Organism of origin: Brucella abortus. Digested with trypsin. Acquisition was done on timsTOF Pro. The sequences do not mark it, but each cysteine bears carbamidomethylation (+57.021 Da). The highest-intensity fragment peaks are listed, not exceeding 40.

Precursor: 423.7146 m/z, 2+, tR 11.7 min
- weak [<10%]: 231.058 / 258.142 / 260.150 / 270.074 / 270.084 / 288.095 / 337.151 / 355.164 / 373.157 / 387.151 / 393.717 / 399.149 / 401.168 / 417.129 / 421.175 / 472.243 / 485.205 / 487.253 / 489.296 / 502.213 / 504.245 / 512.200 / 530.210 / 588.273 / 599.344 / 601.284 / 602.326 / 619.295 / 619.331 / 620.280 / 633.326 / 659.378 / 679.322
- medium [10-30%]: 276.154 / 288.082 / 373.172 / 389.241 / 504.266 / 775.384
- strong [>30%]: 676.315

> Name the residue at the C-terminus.
Lysine (K).

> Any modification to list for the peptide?
No modification to report.

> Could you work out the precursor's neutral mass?
The expression (m/z − 1.00728) × 2 evaluates to 845.415 Da.

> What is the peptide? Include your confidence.
AVGDDIEK (confidence 99%)

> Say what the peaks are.
ion	m/z
y2	276.154
y3	389.241
y4	504.266
y5	619.295
y6	676.315
y7	775.384
y2-H2O	258.142
y5-H2O	601.284
int. GDD	288.082
int. VGDD	387.151
int. GDDI	401.168

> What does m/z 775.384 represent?
At m/z 775.384: y7, corresponding to the last 7 residues (VGDDIEK), charge 1+.

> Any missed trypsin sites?
Zero.

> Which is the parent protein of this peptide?
Leucine--tRNA ligase (leuS, Q57B80), residues 719 to 726.